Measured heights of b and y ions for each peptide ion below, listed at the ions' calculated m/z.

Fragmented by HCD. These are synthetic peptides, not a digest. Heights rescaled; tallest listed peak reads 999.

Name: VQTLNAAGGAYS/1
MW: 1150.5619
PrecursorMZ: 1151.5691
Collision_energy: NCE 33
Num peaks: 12
228.134 849 b2
269.113 160 y2
329.182 999 b3
442.266 50 b4
525.230 50 y6
556.309 60 b5
596.267 50 y7
627.346 320 b6
698.383 70 b7
755.405 40 b8
812.426 40 b9
883.463 50 b10

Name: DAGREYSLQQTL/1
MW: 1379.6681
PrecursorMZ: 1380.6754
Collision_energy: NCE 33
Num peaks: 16
187.071 20 b2
233.150 40 y2
361.208 30 y3
400.194 170 b4
489.267 40 y4
529.237 180 b5
689.383 20 y6
692.300 80 b6
779.332 50 b7
892.416 100 b8
1020.474 90 b9
1137.590 20 y9
1148.533 60 b10
1194.611 70 y10
1249.581 70 b11
1265.648 999 y11

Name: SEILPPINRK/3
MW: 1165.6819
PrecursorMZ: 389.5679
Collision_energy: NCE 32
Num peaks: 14
147.113 40 y1
217.082 350 b2
303.214 10 y2
314.200 360 y5 2+
330.166 90 b3
362.727 999 y6 2+
417.257 120 y3
419.269 20 y7 2+
443.250 30 b4
530.341 120 y4
540.303 10 b5
627.394 719 y5
724.446 340 y6
837.531 10 y7

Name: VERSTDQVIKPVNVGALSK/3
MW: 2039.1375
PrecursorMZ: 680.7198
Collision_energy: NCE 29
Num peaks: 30
147.113 80 y1
234.145 190 y2
347.229 60 y3
408.696 120 b7 2+
418.266 10 y4
442.764 170 y9 2+
458.230 130 b8 2+
475.287 60 y5
506.811 190 y10 2+
514.772 30 b9 2+
563.353 20 y11 2+
574.356 30 y6
612.887 10 y12 2+
627.346 40 b11 2+
676.917 150 y13 2+
733.902 40 b13 2+
783.436 20 b14 2+
787.467 50 y8
811.947 60 b15 2+
816.385 240 b7
828.470 10 y16 2+
847.465 120 b16 2+
884.520 999 y9
904.007 80 b17 2+
915.453 460 b8
947.523 30 b18 2+
1012.615 190 y10
1028.537 599 b9
1125.699 70 y11
1156.632 110 b10

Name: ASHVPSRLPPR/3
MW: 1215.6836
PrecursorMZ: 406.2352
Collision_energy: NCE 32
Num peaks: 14
159.076 30 b2
175.119 70 y1
272.172 20 y2
296.135 130 b3
363.224 10 y6 2+
368.198 10 b7 2+
369.224 90 y3
395.204 20 b4
411.751 999 y7 2+
461.285 689 y8 2+
482.309 60 y4
529.815 210 y9 2+
573.331 100 y10 2+
822.494 40 y7

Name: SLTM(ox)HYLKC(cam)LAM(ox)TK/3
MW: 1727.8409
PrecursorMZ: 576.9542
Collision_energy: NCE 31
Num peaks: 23
147.113 120 y1
201.123 380 b2
248.160 120 y2
302.171 20 b3
370.177 20 y6 2+
395.196 80 y3
434.225 100 y7 2+
466.233 240 y4
490.767 20 y8 2+
572.299 140 y9 2+
575.773 80 b9 2+
579.317 220 y5
586.265 40 b5
640.828 340 y10 2+
714.346 240 y11 2+
739.348 380 y6
749.329 80 b6
764.870 999 y12 2+
821.412 60 y13 2+
862.413 140 b7
867.443 140 y7
980.527 80 y8
1143.590 100 y9

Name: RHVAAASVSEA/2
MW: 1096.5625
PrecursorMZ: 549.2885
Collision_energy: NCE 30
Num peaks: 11
268.159 110 b5 2+
303.677 183 b6 2+
306.130 390 y3
347.193 500 b7 2+
440.243 560 b9 2+
504.765 183 b10 2+
535.310 171 b5
606.347 463 b6
693.379 585 b7
792.448 999 b8
879.480 500 b9

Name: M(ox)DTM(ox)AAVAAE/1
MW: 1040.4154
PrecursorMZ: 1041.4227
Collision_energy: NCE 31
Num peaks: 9
219.098 30 y2
263.070 210 b2
364.117 310 b3
511.153 290 b4
582.190 599 b5
653.227 999 b6
752.295 400 b7
823.332 170 b8
894.370 50 b9